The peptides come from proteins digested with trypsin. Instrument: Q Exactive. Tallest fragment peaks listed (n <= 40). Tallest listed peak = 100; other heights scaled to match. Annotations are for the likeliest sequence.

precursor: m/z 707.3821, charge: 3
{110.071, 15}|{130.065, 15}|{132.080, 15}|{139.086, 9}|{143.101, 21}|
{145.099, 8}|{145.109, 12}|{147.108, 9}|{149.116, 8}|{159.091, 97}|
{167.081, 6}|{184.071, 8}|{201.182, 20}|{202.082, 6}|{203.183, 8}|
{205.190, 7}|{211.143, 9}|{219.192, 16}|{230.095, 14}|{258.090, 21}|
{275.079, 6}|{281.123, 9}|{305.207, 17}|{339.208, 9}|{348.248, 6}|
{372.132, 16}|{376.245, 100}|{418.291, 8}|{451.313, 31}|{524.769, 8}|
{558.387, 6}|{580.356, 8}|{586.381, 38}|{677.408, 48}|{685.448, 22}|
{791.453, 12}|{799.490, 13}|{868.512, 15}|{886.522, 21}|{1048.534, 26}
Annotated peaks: immonium W at 159.091; int(NS-H2O) at 184.071; int(NS) at 202.082; int(PL) at 211.143; int(PC[Carbamidomethyl]-CO) at 230.095; int(PC[Carbamidomethyl]) at 258.090; int(C[Carbamidomethyl]N) at 275.079; whole tag at 305.207; y3++ at 339.208; a1 at 348.248; int(PC[Carbamidomethyl]N) at 372.132; b1 at 376.245; y1 at 451.313; y6++ at 524.769; a3 at 558.387; y2 at 580.356; b3 at 586.381; y3 at 677.408; b4 at 685.448; y4 at 791.453; b5 at 799.490; b6-H2O at 868.512; b6 at 886.522; y6 at 1048.534
Best hit: [iTRAQ8plex]-APLVNSWPC[Carbamidomethyl]NPEK[iTRAQ8plex]
Chance of being right: 99%
Other candidates: n/a
Mods: an iTRAQ 8-plex tag on the N-terminus, carbamidomethylation on C9 and an iTRAQ 8-plex tag on K13 | Molecular formula: C81[13C]14H150N24[15N]2O26S | Monoisotopic mass: 2119.1346 Da | Precursor error: -4.8 ppm | Bond coverage: 10 of 12 | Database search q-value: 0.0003 | Precursor neutral mass: 2119.124 Da | Order not shown by the fragments: P2-L3, P8-C9